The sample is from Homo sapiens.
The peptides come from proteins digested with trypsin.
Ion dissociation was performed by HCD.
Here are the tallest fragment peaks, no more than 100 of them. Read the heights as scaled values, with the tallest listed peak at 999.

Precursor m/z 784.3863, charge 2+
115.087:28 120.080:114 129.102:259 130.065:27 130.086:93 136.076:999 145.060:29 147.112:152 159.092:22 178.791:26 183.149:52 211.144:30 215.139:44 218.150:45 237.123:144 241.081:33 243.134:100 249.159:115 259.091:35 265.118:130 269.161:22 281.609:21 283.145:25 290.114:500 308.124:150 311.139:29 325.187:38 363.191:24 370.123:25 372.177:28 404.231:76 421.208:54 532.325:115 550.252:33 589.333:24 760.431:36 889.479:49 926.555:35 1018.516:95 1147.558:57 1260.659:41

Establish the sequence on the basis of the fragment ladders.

The precursor sits at m/z 784.3863 with charge 2+, so the neutral mass is 1566.758 Da.

y ladder from the C-terminus, baseline water + proton = 19.018:
y1 147.112: +128.094 = K
y2 218.150: +71.038 = A
y3 404.231: +186.081 = W
y4 532.325: +128.094 = K
y6 760.431: +228.106 = a mass that would fit D + L/I, or E + V, or M + P
y7 889.479: +129.048 = E
y8 1018.516: +129.037 = E
y9 1147.558: +129.042 = E
y10 1260.659: +113.101 = L/I
Intact peptide (MH+) less the final y ion: 307.11 = a mass that would fit C(+57.02) + F

b series | from N-terminus | start H+ (1.007):
b 145.060: +144.053 = a mass that would fit G + S
b 308.124: +163.064 = Y
b 421.208: +113.084 = L/I
b 550.252: +129.044 = E

What the steps support is <144.053>YLEEE<228.106>KWAK; they leave the rest open. Read L as L or I.

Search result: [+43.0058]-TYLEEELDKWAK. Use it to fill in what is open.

[+43.0058]-T accounts for the 144.053 gap (calc. 144.053).
LD accounts for the 228.106 gap (calc. 228.111).
Calculated mass 1566.757 Da; observed 1566.758 Da.

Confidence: 99%
Assignments: 147.11 y1, 218.15 y2, 404.23 y3, 532.33 y4, 760.43 y6, 889.48 y7, 1018.52 y8, 1147.56 y9, 1260.66 y10, 145.06 b1, 308.12 b2, 421.21 b3, 550.25 b4, 129.10 y1-H2O, 130.09 y1-NH3, 290.11 b2-H2O, 215.14 int(LE-CO), 241.08 int(EE-H2O), 243.13 int(LE), 259.09 int(EE), 372.18 int(LEE), 136.08 imm Y, 159.09 imm W